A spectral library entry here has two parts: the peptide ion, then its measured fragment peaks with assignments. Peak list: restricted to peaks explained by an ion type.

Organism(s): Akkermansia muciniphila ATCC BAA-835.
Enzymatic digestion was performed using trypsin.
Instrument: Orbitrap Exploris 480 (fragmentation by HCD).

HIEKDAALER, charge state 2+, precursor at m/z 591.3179
110.071	31	imm(H)
175.119	9	y1
223.155	51	a2
251.150	37	b2
304.161	1	y2
362.182	10	b3-H2O
380.193	5	b3
401.725	3	y7^2
417.246	1	y3
457.240	1	y8-H2O^2
466.250	2	y8^2
486.258	1	int IEKD
488.285	2	y4
508.286	1	b4
522.786	10	y9^2
559.320	17	y5
582.312	6	precursor-H2O^2
605.304	2	b5-H2O
623.314	3	b5
674.348	13	y6
765.392	1	b7
802.442	19	y7
913.472	5	y8-H2O
931.484	100	y8
1007.515	2	b9
1044.569	26	y9
P(correct): 99%